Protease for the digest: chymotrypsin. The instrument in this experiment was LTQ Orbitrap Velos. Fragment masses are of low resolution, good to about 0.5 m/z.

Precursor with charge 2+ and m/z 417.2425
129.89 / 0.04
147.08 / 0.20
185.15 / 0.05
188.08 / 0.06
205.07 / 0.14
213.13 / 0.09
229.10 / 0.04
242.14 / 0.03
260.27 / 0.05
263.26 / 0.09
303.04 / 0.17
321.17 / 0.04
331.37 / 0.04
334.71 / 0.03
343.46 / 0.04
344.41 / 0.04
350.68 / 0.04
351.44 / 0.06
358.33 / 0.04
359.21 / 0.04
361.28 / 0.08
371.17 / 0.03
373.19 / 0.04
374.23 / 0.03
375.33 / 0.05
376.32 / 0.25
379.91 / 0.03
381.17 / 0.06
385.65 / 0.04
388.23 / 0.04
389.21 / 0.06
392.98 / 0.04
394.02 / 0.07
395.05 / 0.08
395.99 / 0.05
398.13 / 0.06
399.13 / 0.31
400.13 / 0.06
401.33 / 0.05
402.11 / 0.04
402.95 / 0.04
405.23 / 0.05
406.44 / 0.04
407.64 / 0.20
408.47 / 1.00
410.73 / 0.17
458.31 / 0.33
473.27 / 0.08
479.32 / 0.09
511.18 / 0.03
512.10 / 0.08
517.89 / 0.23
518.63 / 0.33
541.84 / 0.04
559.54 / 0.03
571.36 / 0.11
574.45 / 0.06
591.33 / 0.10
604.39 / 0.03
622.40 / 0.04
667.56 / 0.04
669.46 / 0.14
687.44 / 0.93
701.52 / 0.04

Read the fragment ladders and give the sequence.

The 2+ precursor ion, m/z 417.2425, has neutral mass 832.470 Da.

y ions, from the C-terminus, starting at water plus a proton (19.018):
y1 147.08: +128.06 = K/Q
y2 260.27: +113.19 = L/I
y3 361.28: +101.01 = T
y4 458.31: +97.03 = P
y5 571.36: +113.05 = L/I
From the end of the y ladder to the whole peptide (MH+): 262.12 = a gap consistent with D + F, or D + M(+15.99), or M + M, or V + Y

Take a proton (1.007) as the start and read the b series from the N-terminus:
b2 263.26: +262.25 = a gap consistent with D + F, or D + M(+15.99), or M + M, or V + Y
b3 376.32: +113.06 = L/I
b4 473.27: +96.95 = P
b5 574.45: +101.18 = T
b6 687.44: +112.99 = L/I
Difference between MH+ less water and the last b ion: 128.03 = K/Q

Putting the steps together: <gap 262.25>LPTL(K/Q). This is not a full sequence. Read L as L or I.

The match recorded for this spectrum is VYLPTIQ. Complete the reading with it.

- VY: calculated 262.132, observed 262.25
The peptide's calculated mass is 832.469 Da.

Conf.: confident, 99%
Fragment matches: 147.08 [y1] | 242.14 [y2-H2O] | 260.27 [y2] | 263.26 [b2] | 358.33 [b3-H2O] | 361.28 [y3] | 376.32 [b3] | 408.47 [p-H2O^2+] | 458.31 [y4] | 473.27 [b4] | 571.36 [y5] | 574.45 [b5] | 669.46 [b6-H2O] | 687.44 [b6]